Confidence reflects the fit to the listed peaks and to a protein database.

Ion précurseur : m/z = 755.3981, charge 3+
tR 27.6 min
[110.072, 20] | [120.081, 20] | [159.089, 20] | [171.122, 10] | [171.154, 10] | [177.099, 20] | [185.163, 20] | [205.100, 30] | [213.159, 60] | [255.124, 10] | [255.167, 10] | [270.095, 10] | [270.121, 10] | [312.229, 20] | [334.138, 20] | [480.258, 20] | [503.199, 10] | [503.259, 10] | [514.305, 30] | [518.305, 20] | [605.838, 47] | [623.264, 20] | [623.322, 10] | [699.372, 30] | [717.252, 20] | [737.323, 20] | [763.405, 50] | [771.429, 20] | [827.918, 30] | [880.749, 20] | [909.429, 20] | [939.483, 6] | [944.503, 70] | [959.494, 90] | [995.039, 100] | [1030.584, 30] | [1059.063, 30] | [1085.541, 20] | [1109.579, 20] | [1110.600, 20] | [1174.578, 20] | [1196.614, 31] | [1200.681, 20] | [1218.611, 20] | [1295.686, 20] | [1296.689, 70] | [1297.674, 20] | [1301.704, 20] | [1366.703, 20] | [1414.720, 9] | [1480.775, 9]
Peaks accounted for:
959.494 y9
480.258 y9(2+)
1200.681 y11
944.503 y17(2+)
995.039 y18(2+)
1059.063 y20(2+)
205.100 b2
1174.578 b11-H2O
177.099 a2
120.081 Imm-F
Best match: FGATDFINPTKLPEGTTIVDK (90%)
Precursor error: -0.5 ppm
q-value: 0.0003
Measured neutral mass: 2263.172 Da
Order not fixed by the main ion series: D5-T10, K11-L12, P13-K21

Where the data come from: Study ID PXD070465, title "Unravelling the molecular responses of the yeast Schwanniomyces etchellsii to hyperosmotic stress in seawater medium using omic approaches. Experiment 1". The sample: organism: Schwanniomyces etchellsii; strain: CECT 11406; material: yeast cells. The protease here was trypsin. Spectrometer: TripleTOF 6600+.